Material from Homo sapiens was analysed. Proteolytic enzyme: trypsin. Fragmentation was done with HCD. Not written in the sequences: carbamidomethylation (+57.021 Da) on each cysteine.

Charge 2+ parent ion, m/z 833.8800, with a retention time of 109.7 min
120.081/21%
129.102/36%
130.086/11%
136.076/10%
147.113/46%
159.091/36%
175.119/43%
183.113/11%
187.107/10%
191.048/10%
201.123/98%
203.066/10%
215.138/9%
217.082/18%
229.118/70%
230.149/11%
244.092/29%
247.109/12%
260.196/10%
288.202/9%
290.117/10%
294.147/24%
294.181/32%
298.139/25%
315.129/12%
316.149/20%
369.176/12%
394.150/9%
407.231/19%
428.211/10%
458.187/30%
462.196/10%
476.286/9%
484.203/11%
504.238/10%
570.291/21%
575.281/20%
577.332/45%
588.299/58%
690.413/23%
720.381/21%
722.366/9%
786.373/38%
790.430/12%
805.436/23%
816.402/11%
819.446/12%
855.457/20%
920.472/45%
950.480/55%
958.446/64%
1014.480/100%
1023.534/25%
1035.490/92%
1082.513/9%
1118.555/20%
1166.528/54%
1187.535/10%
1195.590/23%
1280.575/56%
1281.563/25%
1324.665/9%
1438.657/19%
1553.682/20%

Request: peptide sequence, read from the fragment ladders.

For precursor m/z 833.8800 and charge 2+: neutral mass 1665.745 Da.

y-ion ladder, read starting at the C-terminus, from H2O plus a proton (19.018):
y1 175.119: +156.101 = R
y2 288.202: +113.083 = L/I
y4 476.286: +188.084 = maybe S + T; order not shown
y5 577.332: +101.046 = T
y6 690.413: +113.081 = L/I
y7 805.436: +115.023 = D
y8 920.472: +115.036 = D
y9 1035.490: +115.018 = perhaps D
y10 1166.528: +131.038 = M
y11 1280.575: +114.047 = N
y13 1438.657: +158.082 = maybe A + S, or G + T; order not shown
y14 1553.682: +115.025 = D
Going from the last y ion to the whole peptide (MH+): 113.07 = L/I

From a start of one proton (1.007), the b ions read from the N-terminal end:
b2 229.118: +228.111 = maybe D + L/I, or E + V, or M + P; order not shown
b3 316.149: +87.031 = S

Between the cleavages of b 316.149 and y 1280.575, by the precursor mass: 71.04 = A

Reading, N- to C-terminus: LDSANM<115.018>DDLT<188.084>LR (unresolved stretches are given as masses). L is written for L/I.

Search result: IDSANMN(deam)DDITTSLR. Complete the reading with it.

Gap 115.018 -> N(deam) (115.027)
Gap 188.084 -> TS (188.080)
Its calculated mass is 1665.752 Da, and the precursor gives 1665.745.

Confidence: secure
Annotated peaks:
m/z 175.119: y1
m/z 288.202: y2
m/z 476.286: y4
m/z 577.332: y5
m/z 690.413: y6
m/z 805.436: y7
m/z 920.472: y8
m/z 1035.490: y9
m/z 1166.528: y10
m/z 1280.575: y11
m/z 1438.657: y13
m/z 1553.682: y14
m/z 229.118: b2
m/z 316.149: b3
m/z 298.139: b3-H2O
m/z 369.176: b4-H2O
m/z 484.203: b5-NH3
m/z 201.123: a2